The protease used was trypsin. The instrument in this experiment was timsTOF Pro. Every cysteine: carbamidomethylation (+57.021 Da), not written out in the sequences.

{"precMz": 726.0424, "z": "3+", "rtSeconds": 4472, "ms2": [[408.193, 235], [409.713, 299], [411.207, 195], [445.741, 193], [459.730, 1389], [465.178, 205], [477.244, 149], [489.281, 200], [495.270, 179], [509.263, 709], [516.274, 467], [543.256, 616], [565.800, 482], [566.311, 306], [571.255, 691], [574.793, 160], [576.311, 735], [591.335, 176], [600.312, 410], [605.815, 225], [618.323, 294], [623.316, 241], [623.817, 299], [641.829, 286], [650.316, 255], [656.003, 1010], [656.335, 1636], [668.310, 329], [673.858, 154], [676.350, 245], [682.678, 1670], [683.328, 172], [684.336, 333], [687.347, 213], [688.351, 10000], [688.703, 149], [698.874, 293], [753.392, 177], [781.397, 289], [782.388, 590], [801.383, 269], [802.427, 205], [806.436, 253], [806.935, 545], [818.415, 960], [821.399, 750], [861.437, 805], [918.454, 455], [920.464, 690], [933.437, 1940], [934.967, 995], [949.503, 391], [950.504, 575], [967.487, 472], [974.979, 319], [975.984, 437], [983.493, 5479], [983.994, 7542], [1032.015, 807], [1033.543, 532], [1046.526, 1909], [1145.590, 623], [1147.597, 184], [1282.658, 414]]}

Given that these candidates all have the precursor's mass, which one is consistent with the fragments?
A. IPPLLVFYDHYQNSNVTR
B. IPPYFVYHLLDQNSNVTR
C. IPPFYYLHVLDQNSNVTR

It is C, IPPFYYLHVLDQNSNVTR.

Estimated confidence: 0.99
Ions assigned:
688.351  y17³⁺
983.994  y16²⁺ M+1
983.493  y16²⁺
933.437  y8
1046.526  y9
656.335  y16³⁺ M+1
656.003  y16³⁺
934.967  y15²⁺
818.415  y7
1032.015  y17²⁺
861.437  y14²⁺
821.399  int. PFYYLH
576.311  y5
571.255  int. PFYY
1145.590  y10
565.800  b9²⁺
516.274  b8²⁺
1282.658  y11
600.312  b5-H2O
684.336  int. PFYYL
668.310  int. PPFYY
974.979  y16-NH3²⁺
409.713  y7²⁺
618.323  b5
781.397  b6
641.829  y11²⁺
801.383  y7-NH3
408.193  int. PFY
489.281  y4